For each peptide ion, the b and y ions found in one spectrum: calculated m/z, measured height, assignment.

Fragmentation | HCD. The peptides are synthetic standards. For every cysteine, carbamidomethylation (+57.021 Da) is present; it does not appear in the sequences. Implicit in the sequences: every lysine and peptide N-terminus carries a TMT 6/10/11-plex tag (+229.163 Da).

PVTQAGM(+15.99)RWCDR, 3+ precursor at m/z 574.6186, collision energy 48
175.119(100) = y1
290.146(11) = y2
327.223(3) = b1
396.682(6) = y5 2+
426.291(48) = b2
450.177(16) = y3
527.339(24) = b3
636.256(16) = y4
655.398(14) = b4
726.435(5) = b5
783.456(5) = b6

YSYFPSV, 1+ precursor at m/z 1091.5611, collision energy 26
302.171(5) = y3
393.234(10) = b1
449.239(3) = y4
480.266(11) = b2
643.329(37) = b3
790.397(100) = b4
887.450(3) = b5
974.482(6) = b6

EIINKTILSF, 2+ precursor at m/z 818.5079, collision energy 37
166.086(3) = y1
253.118(5) = y2
359.213(47) = b1
472.297(42) = b2
528.845(28) = b5 2+
579.368(100) = b6 2+
585.381(29) = b3
635.910(100) = b7 2+
692.452(73) = b8 2+
699.424(17) = b4
735.968(33) = b9 2+
937.592(11) = y6
1051.635(19) = y7
1056.682(2) = b5
1157.729(5) = b6
1164.719(18) = y8
1270.813(3) = b7
1277.803(12) = y9

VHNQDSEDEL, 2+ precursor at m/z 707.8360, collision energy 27
261.145(2) = y2
329.239(4) = b1
376.171(3) = y3
412.217(14) = b5 2+
455.733(11) = b6 2+
466.298(12) = b2
520.254(22) = b7 2+
577.767(100) = b8 2+
580.340(7) = b3
592.246(2) = y5
642.289(99) = b9 2+
823.426(11) = b5
910.458(5) = b6
949.375(1) = y8
1039.501(8) = b7
1086.433(1) = y9
1154.528(6) = b8
1283.570(2) = b9

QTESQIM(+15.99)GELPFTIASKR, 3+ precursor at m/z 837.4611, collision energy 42
120.081(7) = F immonium
175.119(36) = y1
266.692(3) = y2 2+
345.727(4) = y4 2+
358.229(54) = b1
402.269(13) = y5 2+
452.793(7) = y6 2+
459.276(33) = b2
526.327(4) = y7 2+
532.377(5) = y2
574.853(51) = y8 2+
588.319(63) = b3
619.409(8) = y3
631.395(11) = y9 2+
675.351(40) = b4
690.446(16) = y4
724.427(6) = y11 2+
803.410(100) = b5
904.578(13) = y6
916.494(33) = b6
918.516(3) = y14 2+
1051.646(9) = y7
1148.699(52) = y8
1249.593(4) = b9
1261.783(6) = y9
1447.847(7) = y11

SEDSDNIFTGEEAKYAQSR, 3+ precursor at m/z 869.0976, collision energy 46
175.119(26) = y1
262.151(9) = y2
317.202(24) = b1
390.210(8) = y3
446.245(20) = b2
461.247(12) = y4
526.806(3) = y7 2+
561.272(67) = b3
624.310(10) = y5
648.304(14) = b4
763.331(100) = b5
877.374(76) = b6
990.458(12) = b7
1052.605(6) = y7
1181.648(3) = y8

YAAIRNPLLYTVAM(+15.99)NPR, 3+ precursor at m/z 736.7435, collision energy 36
175.119(71) = y1
272.172(43) = y2
386.215(14) = y3
393.234(29) = b1
402.750(86) = b5 2+
459.772(86) = b6 2+
464.271(14) = b2
535.308(43) = b3
564.840(57) = b8 2+
621.382(86) = b9 2+
648.392(43) = b4
702.914(71) = b10 2+
753.438(100) = b11 2+
802.972(71) = b12 2+
804.403(29) = y7
838.490(86) = b13 2+
967.467(29) = y8
1017.556(43) = b16 2+
1080.551(29) = y9
1241.757(14) = b9
1290.688(14) = y11

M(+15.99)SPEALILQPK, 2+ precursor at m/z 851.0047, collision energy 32
376.276(10) = y1
377.206(9) = b1
464.238(9) = b2
473.328(100) = y2
601.387(13) = y3
690.333(4) = b4
714.471(16) = y4
761.370(7) = b5
827.555(10) = y5
874.454(12) = b6
940.639(5) = y6
987.538(10) = b7
1011.676(5) = y7
1100.622(8) = b8
1228.681(10) = b9
1237.772(13) = y9
1324.804(5) = y10

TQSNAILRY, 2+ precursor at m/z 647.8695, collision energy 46
182.081(2) = y1
331.218(21) = b1
338.182(6) = y2
451.266(5) = y3
459.276(26) = b2
546.308(24) = b3
557.333(1) = b8 2+
564.350(4) = y4
635.388(5) = y5
660.351(100) = b4
731.389(68) = b5
749.430(3) = y6
836.462(4) = y7
844.473(11) = b6
964.521(3) = y8

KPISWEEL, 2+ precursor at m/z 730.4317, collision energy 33
132.102(4) = y1
261.145(2) = y2
390.187(2) = y3
442.802(26) = b4 2+
535.842(24) = b5 2+
576.266(2) = y4
587.428(37) = b1
600.363(92) = b6 2+
664.884(100) = b7 2+
684.481(1) = b2
797.565(7) = b3
873.435(11) = y7
884.597(6) = b4
1070.676(3) = b5
1199.719(5) = b6